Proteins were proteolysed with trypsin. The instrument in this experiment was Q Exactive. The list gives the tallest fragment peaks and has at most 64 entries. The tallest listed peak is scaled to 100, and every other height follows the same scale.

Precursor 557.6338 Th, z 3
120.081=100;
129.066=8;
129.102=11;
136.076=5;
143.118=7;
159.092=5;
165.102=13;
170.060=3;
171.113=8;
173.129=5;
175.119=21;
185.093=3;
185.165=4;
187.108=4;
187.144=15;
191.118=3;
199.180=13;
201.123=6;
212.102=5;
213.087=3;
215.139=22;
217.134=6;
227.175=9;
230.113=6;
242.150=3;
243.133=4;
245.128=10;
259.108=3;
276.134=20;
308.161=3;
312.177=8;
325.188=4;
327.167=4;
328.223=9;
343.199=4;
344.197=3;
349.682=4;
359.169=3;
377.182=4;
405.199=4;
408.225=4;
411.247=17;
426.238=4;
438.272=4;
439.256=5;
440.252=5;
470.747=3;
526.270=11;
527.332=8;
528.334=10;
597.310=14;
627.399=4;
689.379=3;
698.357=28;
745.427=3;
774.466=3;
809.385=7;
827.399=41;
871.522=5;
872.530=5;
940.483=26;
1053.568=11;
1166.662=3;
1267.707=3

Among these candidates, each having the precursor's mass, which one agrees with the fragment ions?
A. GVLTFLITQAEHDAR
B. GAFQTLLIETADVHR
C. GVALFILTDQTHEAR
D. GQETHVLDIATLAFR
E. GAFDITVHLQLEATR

B = GAFQTLLIETADVHR.

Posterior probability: 99%
Ions assigned: 120.081 (imm F) | 129.066 (b2) | 175.119 (y1) | 187.144 (TL-CO internal) | 199.180 (LL-CO internal) | 212.102 (QT-H2O internal) | 215.139 (TL internal) | 227.175 (LL internal) | 230.113 (QT internal) | 243.133 (IE internal) | 276.134 (b3) | 312.177 (y2) | 325.188 (QTL-H2O internal) | 328.223 (TLL internal) | 343.199 (QTL internal) | 349.682 (y6++) | 359.169 (FQT-H2O internal) | 377.182 (FQT internal) | 405.199 (y7-H2O++) | 411.247 (y3) | 470.747 (y8++) | 526.270 (y4) | 597.310 (y5) | 689.379 (y12-H2O++) | 698.357 (y6) | 809.385 (y7-H2O) | 827.399 (y7) | 940.483 (y8) | 1053.568 (y9) | 1166.662 (y10) | 1267.707 (y11)